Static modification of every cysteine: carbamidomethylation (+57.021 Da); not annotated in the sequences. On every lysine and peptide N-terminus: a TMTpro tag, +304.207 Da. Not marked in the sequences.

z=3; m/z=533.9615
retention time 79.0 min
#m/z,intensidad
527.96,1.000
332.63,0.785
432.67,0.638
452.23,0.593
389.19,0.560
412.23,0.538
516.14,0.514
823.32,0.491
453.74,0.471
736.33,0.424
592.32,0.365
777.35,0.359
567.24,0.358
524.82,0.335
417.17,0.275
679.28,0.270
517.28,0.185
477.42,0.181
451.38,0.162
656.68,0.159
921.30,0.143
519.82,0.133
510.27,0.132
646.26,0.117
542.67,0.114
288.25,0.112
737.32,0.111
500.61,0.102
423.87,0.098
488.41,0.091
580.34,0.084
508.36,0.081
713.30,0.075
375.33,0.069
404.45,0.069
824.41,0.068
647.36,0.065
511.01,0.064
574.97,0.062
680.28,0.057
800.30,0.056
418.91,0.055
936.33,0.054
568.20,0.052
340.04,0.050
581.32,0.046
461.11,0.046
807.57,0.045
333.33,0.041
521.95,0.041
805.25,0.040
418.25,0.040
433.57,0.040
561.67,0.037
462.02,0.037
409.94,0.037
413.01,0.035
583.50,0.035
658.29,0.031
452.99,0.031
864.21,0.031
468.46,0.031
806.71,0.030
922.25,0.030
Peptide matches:
1) DFPLSGYVELR (high)
PTMs: only the fixed ones | Formula: C68[13C]7H115N15[15N]2O21 | Explained intensity: 63% | Cleavages seen: 8 of 10 | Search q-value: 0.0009 | Protein match: NADH dehydrogenase [ubiquinone] iron-sulfur protein 3, mitochondrial (NDUFS3, O75489) | Location: 201-211 | Measured neutral mass: 1598.863 Da | Order not fixed by the main ion series: D1-F2, P3-L4
Peaks accounted for:
  288.25 y2+
  340.04 y5++
  412.23 y7++
  417.17 y3+
  418.25 y3+ iso1
  423.87 b5-H2O++
  432.67 b5++
  452.23 b6-H2O++
  508.36 y9-H2O++
  516.14 y4+
  527.96 prec-H2O+++
  542.67 b7++
  567.24 b2+
  568.20 b2+ iso1
  592.32 b8++
  646.26 b3-H2O+
  647.36 b3-H2O+ iso1
  656.68 b9++
  679.28 y5+
  680.28 y5+ iso1
  713.30 b10++
  736.33 y6+
  737.32 y6+ iso1
  777.35 b4+
  823.32 y7+
  824.41 y7+ iso1
  921.30 b6+
  922.25 b6+ iso1

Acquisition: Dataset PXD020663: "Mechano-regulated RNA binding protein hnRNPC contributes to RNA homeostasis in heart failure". Biological source: Homo sapiens. Peptides were generated by digestion with trypsin. Acquired on Orbitrap Fusion Lumos with CID. Expect fragment mass errors of up to 0.5 m/z.